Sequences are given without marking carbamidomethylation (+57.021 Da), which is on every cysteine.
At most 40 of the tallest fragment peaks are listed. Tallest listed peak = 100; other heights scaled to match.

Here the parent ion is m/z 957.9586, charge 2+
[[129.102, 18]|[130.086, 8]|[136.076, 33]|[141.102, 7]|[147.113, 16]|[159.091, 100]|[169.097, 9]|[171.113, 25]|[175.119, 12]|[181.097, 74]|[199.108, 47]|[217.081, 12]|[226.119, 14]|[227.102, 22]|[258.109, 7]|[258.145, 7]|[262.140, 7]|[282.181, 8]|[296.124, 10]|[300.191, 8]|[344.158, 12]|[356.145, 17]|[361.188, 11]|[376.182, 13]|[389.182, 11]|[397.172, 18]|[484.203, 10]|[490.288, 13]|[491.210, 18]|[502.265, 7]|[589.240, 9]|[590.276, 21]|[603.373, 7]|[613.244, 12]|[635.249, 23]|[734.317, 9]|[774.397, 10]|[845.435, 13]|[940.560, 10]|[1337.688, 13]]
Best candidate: TAWPEEQEVAAIVDNDK [0.90]
Modifications: none
Formula: C83H127N21O31
Precursor error: +1.0 ppm
Explained intensity: 37%
Source protein: Eukaryotic translation initiation factor 3 subunit L (eIF3l, Q9VTU4)
Location: 80-96
Precursor neutral mass: 1913.903 Da
Order taken from the database: T1-V9, A11-I12
Assignments:
- y1-H2O, 129.102
- y1-NH3, 130.086
- y1, 147.113
- W immonium, 159.091
- y2, 262.140
- int(PEE), 356.145
- y3, 376.182
- int(PEEQ), 484.203
- y4, 491.210
- y5, 590.276
- int(PEEQE), 613.244
- y7, 774.397
- y8, 845.435

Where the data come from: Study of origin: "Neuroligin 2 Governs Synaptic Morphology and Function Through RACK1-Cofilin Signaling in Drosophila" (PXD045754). The sample comes from Drosophila melanogaster. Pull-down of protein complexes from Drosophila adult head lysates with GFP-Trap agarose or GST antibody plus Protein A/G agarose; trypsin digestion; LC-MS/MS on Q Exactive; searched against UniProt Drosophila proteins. Proteolysis was carried out with trypsin. Spectra from Q Exactive, fragmentation method HCD.